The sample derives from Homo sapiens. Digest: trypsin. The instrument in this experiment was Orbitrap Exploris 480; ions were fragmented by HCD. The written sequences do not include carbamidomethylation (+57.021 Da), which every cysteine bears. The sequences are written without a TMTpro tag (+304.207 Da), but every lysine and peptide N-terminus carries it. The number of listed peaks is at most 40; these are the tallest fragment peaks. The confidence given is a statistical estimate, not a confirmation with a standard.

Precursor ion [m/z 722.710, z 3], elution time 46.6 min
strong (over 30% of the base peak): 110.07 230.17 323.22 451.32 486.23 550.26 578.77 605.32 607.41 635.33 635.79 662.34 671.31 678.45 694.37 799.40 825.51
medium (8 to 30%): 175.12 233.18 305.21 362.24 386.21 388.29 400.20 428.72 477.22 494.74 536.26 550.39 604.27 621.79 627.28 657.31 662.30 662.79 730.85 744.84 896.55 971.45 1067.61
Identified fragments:
* 451.32 = y1+
* 550.39 = y2+
* 607.41 = y3+
* 678.45 = y4+
* 825.51 = y5+
* 896.55 = y6+
* 1067.61 = y8+
* 362.24 = b1+
* 605.32 = b3+
* 662.34 = b4+
* 799.40 = b5+
* 400.20 = b5++
* 428.72 = b6++
* 971.45 = b7+
* 486.23 = b7++
* 550.26 = b8++
* 578.77 = b9++
* 635.79 = b10++
* 671.31 = b11++
* 744.84 = b12++
* 477.22 = b7-H2O++
* 627.28 = b10-NH3++
* 662.30 = b11-H2O++
* 662.79 = b11-NH3++
* 110.07 = imm. H
* 305.21 = intact tag
Best candidate: GQDGHGDQGNAFAGVK, very strong
Modifications: only the fixed ones; Calculated monoisotopic mass: 2165.1111 Da; Backbone bonds with an ion: 14 of 15; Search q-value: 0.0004; Protein match: Keratinocyte proline-rich protein (KPRP, Q5T749); Location: 556-571